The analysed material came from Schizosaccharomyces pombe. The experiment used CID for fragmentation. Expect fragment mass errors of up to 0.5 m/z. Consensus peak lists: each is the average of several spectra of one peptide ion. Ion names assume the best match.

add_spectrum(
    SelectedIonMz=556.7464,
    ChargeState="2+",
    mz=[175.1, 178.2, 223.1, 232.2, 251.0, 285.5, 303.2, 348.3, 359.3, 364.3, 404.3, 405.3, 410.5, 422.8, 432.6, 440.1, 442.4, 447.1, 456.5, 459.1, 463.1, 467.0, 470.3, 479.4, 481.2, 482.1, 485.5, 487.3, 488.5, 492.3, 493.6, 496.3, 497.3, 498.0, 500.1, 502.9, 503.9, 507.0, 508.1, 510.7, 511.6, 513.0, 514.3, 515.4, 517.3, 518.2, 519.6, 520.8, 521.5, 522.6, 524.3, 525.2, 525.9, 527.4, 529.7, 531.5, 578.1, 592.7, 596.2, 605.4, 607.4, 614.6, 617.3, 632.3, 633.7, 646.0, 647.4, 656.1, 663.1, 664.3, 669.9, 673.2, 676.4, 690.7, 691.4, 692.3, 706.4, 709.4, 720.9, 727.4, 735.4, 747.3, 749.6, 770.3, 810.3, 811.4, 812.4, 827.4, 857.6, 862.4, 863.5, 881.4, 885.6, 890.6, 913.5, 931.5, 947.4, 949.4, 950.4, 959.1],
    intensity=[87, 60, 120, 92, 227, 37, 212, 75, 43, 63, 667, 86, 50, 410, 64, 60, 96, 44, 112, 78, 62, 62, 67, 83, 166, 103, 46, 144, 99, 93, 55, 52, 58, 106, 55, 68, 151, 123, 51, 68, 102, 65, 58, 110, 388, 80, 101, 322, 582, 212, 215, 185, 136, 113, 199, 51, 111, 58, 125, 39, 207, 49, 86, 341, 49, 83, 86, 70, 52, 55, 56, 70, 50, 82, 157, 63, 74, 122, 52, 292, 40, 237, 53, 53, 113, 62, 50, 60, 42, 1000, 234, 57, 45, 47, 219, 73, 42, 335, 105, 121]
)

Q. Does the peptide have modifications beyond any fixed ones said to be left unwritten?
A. None.

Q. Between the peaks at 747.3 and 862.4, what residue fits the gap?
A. Subtraction gives 115.1, which matches the residue mass of aspartate (D) (115.0).

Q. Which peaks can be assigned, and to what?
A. [(175.1, "y1"), (232.2, "y2"), (303.2, "y3"), (404.3, "y4"), (517.3, "y5"), (632.3, "y6"), (747.3, "y7"), (862.4, "y8"), (949.4, "y9"), (251.0, "b2"), (481.2, "b4"), (596.2, "b5"), (709.4, "b6"), (810.3, "b7"), (881.4, "b8"), (422.8, "y8-H2O++"), (931.5, "y9-H2O"), (463.1, "b4-H2O"), (578.1, "b5-H2O"), (223.1, "a2"), (405.3, "y4 isotope"), (518.2, "y5 isotope"), (811.4, "b7 isotope"), (863.5, "y8 isotope"), (950.4, "y9 isotope")]

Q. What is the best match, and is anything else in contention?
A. YSDDDLTAGR 99%

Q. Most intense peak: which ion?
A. m/z 862.4 = y8; the last 8 residues (DDDLTAGR), charge 1+.

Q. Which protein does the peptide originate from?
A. Uncharacterized protein C4.02c (SPBC4.02c, Q9USS8), residues 417 to 426.

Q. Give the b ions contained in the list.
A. b2, b4, b5, b6, b7 and b8.

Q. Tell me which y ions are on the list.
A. y1, y2, y3, y4, y5, y6, y7, y8 and y9.